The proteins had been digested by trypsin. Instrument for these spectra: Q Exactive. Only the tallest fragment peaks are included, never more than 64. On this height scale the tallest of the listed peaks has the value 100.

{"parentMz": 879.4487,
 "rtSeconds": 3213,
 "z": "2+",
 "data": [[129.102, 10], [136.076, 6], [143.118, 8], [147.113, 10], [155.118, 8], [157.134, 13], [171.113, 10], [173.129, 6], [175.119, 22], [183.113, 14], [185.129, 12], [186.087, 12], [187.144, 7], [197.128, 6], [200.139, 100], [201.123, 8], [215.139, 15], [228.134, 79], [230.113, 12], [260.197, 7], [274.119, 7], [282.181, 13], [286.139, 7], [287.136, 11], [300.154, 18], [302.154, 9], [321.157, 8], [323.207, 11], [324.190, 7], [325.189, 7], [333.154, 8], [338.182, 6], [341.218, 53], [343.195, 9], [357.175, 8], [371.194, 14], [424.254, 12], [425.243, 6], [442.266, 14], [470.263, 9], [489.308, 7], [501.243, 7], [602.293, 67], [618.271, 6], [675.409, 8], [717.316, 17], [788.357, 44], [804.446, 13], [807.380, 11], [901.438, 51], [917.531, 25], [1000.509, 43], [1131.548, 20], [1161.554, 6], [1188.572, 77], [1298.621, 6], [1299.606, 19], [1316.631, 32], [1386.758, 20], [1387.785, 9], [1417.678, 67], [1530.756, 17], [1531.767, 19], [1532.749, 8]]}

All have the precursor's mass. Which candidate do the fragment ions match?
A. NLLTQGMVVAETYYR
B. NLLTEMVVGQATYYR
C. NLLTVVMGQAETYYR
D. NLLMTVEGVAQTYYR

Candidate A: NLLTQGMVVAETYYR. Tally of matched b and y ions: 14 for A, 10 for B, 10 for C and 8 for D.

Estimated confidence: near certain, 99%
Peak labels:
136.076  immonium Y
143.118  internal-VA-CO
171.113  internal-VA
175.119  y1
186.087  internal-QG
187.144  internal-LT-CO
197.128  internal-LT-H2O
200.139  a2
215.139  internal-LT
228.134  b2
230.113  internal-TQ
287.136  internal-TQG
300.154  internal-VAE
321.157  y2-NH3
323.207  b3-H2O
324.190  b3-NH3
325.189  internal-LTQ-H2O
338.182  y2
341.218  b3
343.195  internal-LTQ
424.254  b4-H2O
425.243  b4-NH3
442.266  b4
501.243  y3
602.293  y4
901.438  y7
1000.509  y8
1131.548  y9
1188.572  y10
1298.621  y11-H2O
1299.606  y11-NH3
1316.631  y11
1417.678  y12
1530.756  y13
1531.767  y13 13C